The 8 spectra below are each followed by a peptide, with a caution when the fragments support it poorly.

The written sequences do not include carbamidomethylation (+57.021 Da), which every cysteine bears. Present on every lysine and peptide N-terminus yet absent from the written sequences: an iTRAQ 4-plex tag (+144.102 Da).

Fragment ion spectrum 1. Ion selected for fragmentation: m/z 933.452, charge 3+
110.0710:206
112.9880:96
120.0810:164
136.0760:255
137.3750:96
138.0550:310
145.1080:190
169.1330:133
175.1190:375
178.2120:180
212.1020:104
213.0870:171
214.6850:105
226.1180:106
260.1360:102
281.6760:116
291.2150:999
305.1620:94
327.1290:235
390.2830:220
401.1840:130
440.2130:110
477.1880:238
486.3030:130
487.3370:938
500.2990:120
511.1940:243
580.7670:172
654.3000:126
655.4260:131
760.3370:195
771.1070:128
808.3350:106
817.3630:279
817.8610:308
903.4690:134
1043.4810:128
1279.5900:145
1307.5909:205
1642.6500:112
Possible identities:
  CGDASRPNSAFPDNLYECLPVK	0.90
Modified residues: only the fixed ones
Chemical formula: C115[13C]6H188N32[15N]2O38S2
Share of listed intensity explained: 61%
Source protein: A-kinase anchor protein 3 (Akap3, O88987)
Protein positions: 711-732
Fragment matches:
immonium F: 120.0810
immonium Y: 136.0760
cleaved tag: 145.1080
internal-PN: 212.1020
internal-PD: 213.0870
y1+: 291.2150
internal-PDN: 327.1290
y2+: 390.2830
internal-PDNL: 440.2130
b3+: 477.1880
y3+: 487.3370
b10++: 580.7670
b11++: 654.3000
b13++: 760.3370
b14++: 817.3630
b14++ iso1: 817.8610
a11+: 1279.5900
b11+: 1307.5909

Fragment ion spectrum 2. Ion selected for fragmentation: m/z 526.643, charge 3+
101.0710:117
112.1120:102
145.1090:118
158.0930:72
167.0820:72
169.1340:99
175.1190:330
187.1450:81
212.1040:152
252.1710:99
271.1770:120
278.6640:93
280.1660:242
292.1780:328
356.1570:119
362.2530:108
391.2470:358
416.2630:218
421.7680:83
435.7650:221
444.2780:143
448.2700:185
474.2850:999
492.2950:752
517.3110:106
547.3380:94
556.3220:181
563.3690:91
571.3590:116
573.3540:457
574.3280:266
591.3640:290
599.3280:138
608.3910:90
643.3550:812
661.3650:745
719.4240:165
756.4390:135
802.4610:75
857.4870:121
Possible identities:
  VIVDFSSPNIAK	0.60
  something unlisted	0.40
Fragment matches:
cleaved tag: 145.1090
y2+: 362.2530
b4+: 571.3590
y6-NH3+: 756.4390

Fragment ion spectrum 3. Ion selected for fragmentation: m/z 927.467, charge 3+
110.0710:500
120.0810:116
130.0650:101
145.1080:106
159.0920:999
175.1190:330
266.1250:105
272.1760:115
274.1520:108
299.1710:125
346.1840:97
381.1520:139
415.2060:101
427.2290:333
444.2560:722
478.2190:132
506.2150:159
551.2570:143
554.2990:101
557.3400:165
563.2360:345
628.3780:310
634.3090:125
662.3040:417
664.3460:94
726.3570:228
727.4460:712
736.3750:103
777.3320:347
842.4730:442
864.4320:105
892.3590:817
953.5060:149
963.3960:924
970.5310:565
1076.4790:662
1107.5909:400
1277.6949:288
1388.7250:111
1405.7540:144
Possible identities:
  SNCGVDDALWLQGLHQDVALPATR	0.99
Modified residues: only the fixed ones
Chemical formula: C117[13C]3H190N35[15N]O38S
Share of listed intensity explained: 90%
Source protein: Disintegrin and metalloproteinase domain-containing protein 28 (Adam28, Q9JLN6)
Protein positions: 169-192
Fragment matches:
immonium H: 110.0710
cleaved tag: 145.1080
immonium W: 159.0920
y1+: 175.1190
internal-HQ: 266.1250
internal-LQG: 299.1710
b2+: 346.1840
internal-HQD: 381.1520
y4-NH3+: 427.2290
y4+: 444.2560
a3+: 478.2190
b3+: 506.2150
y10++: 554.2990
y5+: 557.3400
b4+: 563.2360
y6+: 628.3780
a5+: 634.3090
b5+: 662.3040
y7+: 727.4460
b6+: 777.3320
y8+: 842.4730
b7+: 892.3590
y9-NH3+: 953.5060
b8+: 963.3960
y9+: 970.5310
b9+: 1076.4790
y10+: 1107.5909
y12+: 1277.6949
y13-NH3+: 1388.7250
y13+: 1405.7540

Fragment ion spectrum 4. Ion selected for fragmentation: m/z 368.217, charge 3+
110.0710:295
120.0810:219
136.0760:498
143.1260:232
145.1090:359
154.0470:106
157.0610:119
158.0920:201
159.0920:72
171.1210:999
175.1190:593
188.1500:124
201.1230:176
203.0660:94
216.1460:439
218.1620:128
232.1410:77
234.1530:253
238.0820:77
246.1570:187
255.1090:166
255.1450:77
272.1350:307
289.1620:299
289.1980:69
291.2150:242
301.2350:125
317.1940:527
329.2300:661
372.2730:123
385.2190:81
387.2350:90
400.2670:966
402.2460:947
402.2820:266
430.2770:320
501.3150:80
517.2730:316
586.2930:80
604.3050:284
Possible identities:
  ALAVSDLNR	0.99
Modified residues: only the fixed ones
Chemical formula: C44[13C]3H83N14[15N]O15
Share of listed intensity explained: 53%
Fragment matches:
cleaved tag: 145.1090
y1-NH3+: 158.0920
y1+: 175.1190
a1+: 188.1500
internal-SD: 203.0660
b1+: 216.1460
y2-NH3+: 272.1350
y2+: 289.1620
a2+: 301.2350
b2+: 329.2300
a3+: 372.2730
y3-NH3+: 385.2190
b3+: 400.2670
y3+: 402.2460
y4+: 517.2730
y5-H2O+: 586.2930
y5+: 604.3050

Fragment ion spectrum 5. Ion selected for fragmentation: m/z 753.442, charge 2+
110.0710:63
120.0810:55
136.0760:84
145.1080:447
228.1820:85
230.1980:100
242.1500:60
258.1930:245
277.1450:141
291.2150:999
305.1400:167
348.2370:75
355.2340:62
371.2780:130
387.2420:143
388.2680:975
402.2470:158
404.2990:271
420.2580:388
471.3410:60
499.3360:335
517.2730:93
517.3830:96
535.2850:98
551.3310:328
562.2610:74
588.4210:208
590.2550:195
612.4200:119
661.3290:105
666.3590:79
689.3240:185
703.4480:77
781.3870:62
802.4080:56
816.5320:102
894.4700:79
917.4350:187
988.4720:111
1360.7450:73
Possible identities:
  IIQLLDDYPK	0.99
Modified residues: only the fixed ones
Chemical formula: C65[13C]6H116N14[15N]2O19
Share of listed intensity explained: 56%
Source protein: Large ribosomal subunit protein uL10 (Rplp0, P14869)
Protein positions: 17-26
Fragment matches:
immonium Y: 136.0760
cleaved tag: 145.1080
a1+: 230.1980
internal-IQ: 242.1500
b1+: 258.1930
y1+: 291.2150
internal-IQL: 355.2340
b2+: 371.2780
y2+: 388.2680
a3+: 471.3410
b3+: 499.3360
y3+: 551.3310
b4+: 612.4200
y4+: 666.3590
y5+: 781.3870
y6+: 894.4700

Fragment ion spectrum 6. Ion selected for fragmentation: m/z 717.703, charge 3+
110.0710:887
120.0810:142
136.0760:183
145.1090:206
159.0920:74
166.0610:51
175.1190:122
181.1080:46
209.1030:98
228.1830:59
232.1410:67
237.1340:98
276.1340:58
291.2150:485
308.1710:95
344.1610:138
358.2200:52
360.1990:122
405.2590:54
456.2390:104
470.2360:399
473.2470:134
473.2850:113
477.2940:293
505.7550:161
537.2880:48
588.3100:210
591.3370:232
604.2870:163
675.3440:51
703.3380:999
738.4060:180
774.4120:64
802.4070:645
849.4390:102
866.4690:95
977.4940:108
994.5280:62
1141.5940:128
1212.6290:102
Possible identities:
  SQLDDVHAFQQFNWK	0.99
Modified residues: only the fixed ones
Chemical formula: C93[13C]6H143N25[15N]2O27
Share of listed intensity explained: 85%
Source protein: Spectrin alpha chain, erythrocytic 1 (Spta1, P08032)
Protein positions: 1918-1932
Fragment matches:
immonium H: 110.0710
immonium F: 120.0810
cleaved tag: 145.1090
immonium W: 159.0920
internal-HA-CO: 181.1080
internal-HA: 209.1030
b1+: 232.1410
internal-VH: 237.1340
internal-FQ: 276.1340
y1+: 291.2150
internal-VHA: 308.1710
b2+: 360.1990
b7++: 470.2360
b3+: 473.2850
y2+: 477.2940
b8++: 505.7550
b4+: 588.3100
y3+: 591.3370
y9++: 675.3440
b5+: 703.3380
y4+: 738.4060
a6+: 774.4120
b6+: 802.4070
y5-NH3+: 849.4390
y5+: 866.4690
y6-NH3+: 977.4940
y6+: 994.5280
y7+: 1141.5940
y8+: 1212.6290

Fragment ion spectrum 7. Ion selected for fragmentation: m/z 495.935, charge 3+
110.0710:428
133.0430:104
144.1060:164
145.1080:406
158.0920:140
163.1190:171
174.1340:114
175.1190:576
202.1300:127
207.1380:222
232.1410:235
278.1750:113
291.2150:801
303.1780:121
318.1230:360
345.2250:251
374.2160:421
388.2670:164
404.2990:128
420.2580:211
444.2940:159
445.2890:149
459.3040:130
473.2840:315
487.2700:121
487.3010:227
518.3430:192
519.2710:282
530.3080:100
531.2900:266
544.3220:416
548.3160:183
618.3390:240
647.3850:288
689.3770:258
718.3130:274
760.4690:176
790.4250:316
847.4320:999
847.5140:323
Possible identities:
  TENNDHINLK	0.90
Modified residues: only the fixed ones
Chemical formula: C57[13C]6H104N18[15N]2O21
Share of listed intensity explained: 21%
Source protein: Small ubiquitin-related modifier 2 (Sumo2, P61957)
Protein positions: 12-21
Fragment matches:
immonium H: 110.0710
cleaved tag: 145.1080
y1+: 291.2150
y2+: 404.2990
y3+: 518.3430
b5+: 718.3130

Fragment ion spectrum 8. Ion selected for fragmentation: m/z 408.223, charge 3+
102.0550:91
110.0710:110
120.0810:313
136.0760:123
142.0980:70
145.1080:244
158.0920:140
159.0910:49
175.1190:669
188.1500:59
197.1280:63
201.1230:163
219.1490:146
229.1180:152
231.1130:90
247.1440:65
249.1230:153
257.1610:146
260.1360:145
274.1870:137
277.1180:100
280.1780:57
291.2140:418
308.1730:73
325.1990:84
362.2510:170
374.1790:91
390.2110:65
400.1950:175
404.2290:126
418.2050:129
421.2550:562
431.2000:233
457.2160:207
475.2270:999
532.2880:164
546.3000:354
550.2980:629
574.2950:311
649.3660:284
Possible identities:
  DGTGVVEFVR	0.99
Modified residues: only the fixed ones
Chemical formula: C51[13C]3H87N14[15N]O17
Share of listed intensity explained: 80%
Source protein: Serine/arginine-rich splicing factor 1 (Srsf1, Q6PDM2)
Protein positions: 155-164
Fragment matches:
immonium E: 102.0550
immonium F: 120.0810
cleaved tag: 145.1080
y1-NH3+: 158.0920
y1+: 175.1190
internal-VE-CO: 201.1230
internal-FV-CO: 219.1490
internal-VE: 229.1180
internal-FV: 247.1440
internal-EF-CO: 249.1230
y2-NH3+: 257.1610
b1+: 260.1360
y2+: 274.1870
internal-EF: 277.1180
a3+: 390.2110
b3-H2O+: 400.1950
y3-NH3+: 404.2290
b3+: 418.2050
y3+: 421.2550
b4-H2O+: 457.2160
b4+: 475.2270
y4-H2O+: 532.2880
a5+: 546.3000
y4+: 550.2980
b5+: 574.2950
y5+: 649.3660

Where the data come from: Sample organism: Mus musculus. Recorded for this sample: material: sperm; itraq mix: Cmtm4 knockout and wild type. Digestion was done with trypsin. The peptides were measured on Q Exactive.